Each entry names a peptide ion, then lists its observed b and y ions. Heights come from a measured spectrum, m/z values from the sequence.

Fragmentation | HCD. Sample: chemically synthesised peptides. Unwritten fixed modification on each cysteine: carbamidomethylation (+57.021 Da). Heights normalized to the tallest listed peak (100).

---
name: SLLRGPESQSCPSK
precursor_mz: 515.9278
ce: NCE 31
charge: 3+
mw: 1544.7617
data:
  147.113: 8  # y1
  201.123: 18  # b2
  234.145: 3  # y2
  312.695: 1  # b6 2+
  314.207: 1  # b3
  331.198: 27  # y3
  377.216: 4  # b7 2+
  397.179: 1  # y7 2+
  420.732: 2  # b8 2+
  470.309: 4  # b4
  491.228: 7  # y4
  527.330: 5  # b5
  578.260: 25  # y5
  616.788: 12  # y11 2+
  656.819: 1  # b12 2+
  673.330: 100  # y12 2+
  706.319: 6  # y6
  729.872: 6  # y13 2+
  753.425: 13  # b7
  793.351: 12  # y7
  840.457: 4  # b8
  922.393: 1  # y8
  968.516: 1  # b9
  1055.548: 1  # b10
  1076.468: 2  # y10

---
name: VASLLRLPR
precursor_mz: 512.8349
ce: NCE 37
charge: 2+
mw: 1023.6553
data:
  171.113: 85  # b2
  175.119: 100  # y1
  258.145: 52  # b3
  271.182: 6  # y4 2+
  272.172: 45  # y2
  320.711: 2  # b6 2+
  327.724: 10  # y5 2+
  371.229: 9  # b4
  384.266: 17  # y6 2+
  385.256: 50  # y3
  427.782: 34  # y7 2+
  463.301: 56  # y8 2+
  484.313: 8  # b5
  541.357: 15  # y4
  640.414: 40  # b6
  654.441: 16  # y5
  753.498: 15  # b7
  767.525: 6  # y6
  850.551: 15  # b8
  854.557: 22  # y7
  925.594: 14  # y8

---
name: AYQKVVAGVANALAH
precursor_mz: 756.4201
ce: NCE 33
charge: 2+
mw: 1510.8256
data:
  156.077: 100  # y1
  227.114: 46  # y2
  235.108: 24  # b2
  340.198: 15  # y3
  363.166: 35  # b3
  411.235: 10  # y4
  458.766: 2  # b9 2+
  491.261: 11  # b4
  494.285: 4  # b10 2+
  525.278: 10  # y5
  551.306: 6  # b11 2+
  575.341: 8  # y12 2+
  586.825: 8  # b12 2+
  590.330: 49  # b5
  596.315: 17  # y6
  639.370: 2  # y13 2+
  689.398: 17  # b6
  695.383: 4  # y7
  720.902: 2  # y14 2+
  752.405: 27  # y8
  760.435: 9  # b7
  817.457: 4  # b8
  823.442: 33  # y9
  916.525: 6  # b9
  922.510: 40  # y10
  987.562: 5  # b10
  1021.579: 25  # y11
  1101.605: 1  # b11
  1149.674: 11  # y12
  1172.642: 3  # b12
  1277.732: 1  # y13
  1285.726: 2  # b13
  1356.763: 3  # b14